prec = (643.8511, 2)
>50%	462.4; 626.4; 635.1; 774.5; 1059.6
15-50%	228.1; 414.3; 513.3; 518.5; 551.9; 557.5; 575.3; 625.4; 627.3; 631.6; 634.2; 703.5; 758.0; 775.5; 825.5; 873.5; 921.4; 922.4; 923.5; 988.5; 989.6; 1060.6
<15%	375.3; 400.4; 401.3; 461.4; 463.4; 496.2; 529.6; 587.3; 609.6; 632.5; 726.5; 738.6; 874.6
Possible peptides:
#1 LNADVAQISIDK - very high, 99%
Mods: none | Molecular formula: C55H95N15O20 | Calculated mass: 1285.6878 Da | Precursor mass error: -0.1 ppm | Intensity explained: 63% | Precursor neutral mass: 1285.688 Da | Residues whose order the peaks leave open: I10-K12
Fragment ions: [(228.1, "b2"), (375.3, "y3"), (414.3, "b4"), (462.4, "y4"), (463.4, "y4 M+1"), (496.2, "b5-NH3"), (513.3, "b5"), (575.3, "y5"), (587.3, "y11²⁺"), (635.1, "prec-H2O²⁺"), (703.5, "y6"), (774.5, "y7"), (775.5, "y7 M+1"), (825.5, "b8"), (873.5, "y8"), (874.6, "y8 M+1"), (988.5, "y9"), (989.6, "y9 M+1"), (1059.6, "y10"), (1060.6, "y10 M+1")]

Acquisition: The study's record names Bathymodiolus thermophilus and Bathymodiolus azoricus. Sample details: material: gill tissue. Cleaved with trypsin. MS2 resolution: low (0.5 m/z tolerance).